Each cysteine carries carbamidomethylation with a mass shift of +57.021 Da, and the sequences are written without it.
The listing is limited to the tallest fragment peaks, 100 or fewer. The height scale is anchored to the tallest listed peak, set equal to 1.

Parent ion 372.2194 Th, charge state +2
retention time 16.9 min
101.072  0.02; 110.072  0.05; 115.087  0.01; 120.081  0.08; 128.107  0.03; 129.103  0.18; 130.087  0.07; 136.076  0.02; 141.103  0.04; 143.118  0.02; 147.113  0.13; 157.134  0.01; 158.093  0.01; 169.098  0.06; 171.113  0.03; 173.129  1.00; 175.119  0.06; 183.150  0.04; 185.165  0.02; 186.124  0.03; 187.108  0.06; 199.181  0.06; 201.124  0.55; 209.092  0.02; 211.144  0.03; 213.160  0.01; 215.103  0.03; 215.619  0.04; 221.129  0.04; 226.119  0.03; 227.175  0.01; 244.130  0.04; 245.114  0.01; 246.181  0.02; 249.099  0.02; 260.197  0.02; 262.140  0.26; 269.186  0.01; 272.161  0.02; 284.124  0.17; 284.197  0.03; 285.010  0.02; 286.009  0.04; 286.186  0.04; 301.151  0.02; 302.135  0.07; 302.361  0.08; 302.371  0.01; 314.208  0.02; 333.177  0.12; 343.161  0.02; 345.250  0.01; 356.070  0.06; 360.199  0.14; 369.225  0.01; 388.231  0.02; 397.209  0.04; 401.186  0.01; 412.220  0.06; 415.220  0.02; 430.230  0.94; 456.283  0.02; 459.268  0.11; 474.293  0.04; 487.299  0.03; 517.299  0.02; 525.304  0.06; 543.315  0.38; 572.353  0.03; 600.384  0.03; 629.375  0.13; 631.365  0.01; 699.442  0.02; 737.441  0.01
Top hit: SLIPADK
Certainty: 0.98
Explained intensity: 72%
Bonds covered: 5 of 6
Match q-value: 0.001
Measured neutral mass: 742.424 Da
Residues whose order the peaks leave open: S1-L2
Explained peaks: 173.129: a2 | 430.230: y4 | 201.124: b2 | 543.315: y5 | 262.140: y2 | 129.103: y1-H2O | 284.124: int. PAD | 147.113: y1 | 333.177: y3 | 130.087: y1-NH3 | 525.304: y5-H2O | 169.098: int. PA | 412.220: y4-H2O | 199.181: int. LI-CO | 397.209: int. IPAD | 244.130: y2-H2O | 141.103: int. PA-CO | 215.619: y4++ | 183.150: int. IP-CO | 211.144: int. IP | 314.208: b3 | 272.161: y5++ | 227.175: int. LI | 245.114: y2-NH3

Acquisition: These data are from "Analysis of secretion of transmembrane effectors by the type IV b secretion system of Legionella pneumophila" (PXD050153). The sample was prepared from Legionella pneumophila. Proteolysis was carried out with trypsin. How were the spectra acquired? On Q Exactive, using HCD.